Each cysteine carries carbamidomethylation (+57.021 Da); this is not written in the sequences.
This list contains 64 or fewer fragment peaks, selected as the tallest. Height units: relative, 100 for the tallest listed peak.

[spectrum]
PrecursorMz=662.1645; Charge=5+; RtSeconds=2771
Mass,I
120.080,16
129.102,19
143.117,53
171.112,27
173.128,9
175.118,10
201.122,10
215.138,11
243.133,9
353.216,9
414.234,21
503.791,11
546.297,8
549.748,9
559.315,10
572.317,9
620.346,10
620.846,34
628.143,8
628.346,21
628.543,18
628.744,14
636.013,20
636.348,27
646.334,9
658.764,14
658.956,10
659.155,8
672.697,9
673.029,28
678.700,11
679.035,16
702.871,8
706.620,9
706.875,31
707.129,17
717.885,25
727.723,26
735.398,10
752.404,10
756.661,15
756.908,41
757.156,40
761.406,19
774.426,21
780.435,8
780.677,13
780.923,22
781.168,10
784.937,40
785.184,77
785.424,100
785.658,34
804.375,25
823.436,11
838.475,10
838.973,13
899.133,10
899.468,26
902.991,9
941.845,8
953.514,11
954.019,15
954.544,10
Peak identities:
m/z 175.118: y1
m/z 503.791: y8^2
m/z 572.317: y9^2
m/z 620.846: y10^2
m/z 414.234: y10^3
m/z 717.885: y12^2
m/z 774.426: y13^2
m/z 838.475: y14^2
m/z 559.315: y14^3
m/z 902.991: y15^2
m/z 953.514: y16^2
m/z 636.013: y16^3
m/z 678.700: y17^3
m/z 727.723: y18^3
m/z 761.406: y19^3
m/z 899.133: y23^3
m/z 628.143: y27^5
m/z 171.112: b2
m/z 353.216: b4-18
m/z 628.346: b12-18^2
m/z 143.117: a2
m/z 658.764: prec-17^5
m/z 120.080: imm(F)
m/z 636.348: y16^3 13C
m/z 679.035: y17^3 13C
m/z 838.973: y14^2 13C
m/z 899.468: y23^3 13C
m/z 954.019: y16^2 13C
Best hit: AVISIKDLNATFQTEKIGHPHGLQITYRR
Reliability: 99%
Alternative assignments: none
Modified residues: none
Formula: C148H240N44O42
Explained intensity: 41%
Protein's organism: Homo sapiens

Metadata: organism=Homo sapiens. Digestion was done with trypsin. How were the ions fragmented? By HCD.